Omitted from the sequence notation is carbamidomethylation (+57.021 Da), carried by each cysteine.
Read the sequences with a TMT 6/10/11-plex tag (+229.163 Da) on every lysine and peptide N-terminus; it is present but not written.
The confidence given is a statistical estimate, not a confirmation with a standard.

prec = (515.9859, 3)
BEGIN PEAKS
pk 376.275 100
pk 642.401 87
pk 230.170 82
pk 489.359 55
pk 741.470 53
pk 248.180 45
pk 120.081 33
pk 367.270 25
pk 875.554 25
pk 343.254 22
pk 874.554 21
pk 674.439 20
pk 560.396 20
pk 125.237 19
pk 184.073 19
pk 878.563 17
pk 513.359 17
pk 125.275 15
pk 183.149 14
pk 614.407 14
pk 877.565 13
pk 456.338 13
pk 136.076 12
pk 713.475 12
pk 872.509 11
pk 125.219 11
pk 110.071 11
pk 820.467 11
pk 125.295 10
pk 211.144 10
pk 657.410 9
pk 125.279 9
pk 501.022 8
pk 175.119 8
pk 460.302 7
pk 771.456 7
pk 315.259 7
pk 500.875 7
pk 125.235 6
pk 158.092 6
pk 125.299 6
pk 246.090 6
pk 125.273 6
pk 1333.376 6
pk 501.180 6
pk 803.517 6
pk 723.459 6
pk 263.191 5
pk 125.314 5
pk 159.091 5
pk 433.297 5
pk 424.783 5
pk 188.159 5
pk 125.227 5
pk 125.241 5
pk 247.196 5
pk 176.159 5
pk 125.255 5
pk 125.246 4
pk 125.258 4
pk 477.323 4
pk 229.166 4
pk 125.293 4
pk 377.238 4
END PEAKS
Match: ILGEVMNALK (99%)
Elemental formula: C64[13C]8H126N14[15N]2O18S; Explained intensity: 53%; From protein: PDZ and LIM domain 5b (PDLIM5, A0A8C4Z4F0); Position in protein: 142-151
Marked peaks: y1 at 376.28 | y2 at 489.36 | y3 at 560.40 | y4 at 674.44 | b1 at 343.25 | b2 at 456.34 | b3 at 513.36 | b4 at 642.40 | b5 at 741.47 | b6 at 872.51 | y4-NH3 at 657.41 | b5-H2O at 723.46 | a1 at 315.26 | a4 at 614.41 | a5 at 713.48 | internal-MN at 246.09 | whole tag at 230.17

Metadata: The sample is from Gadus morhua. Digestion: trypsin. Fragmentation: HCD; instrument: Q Exactive.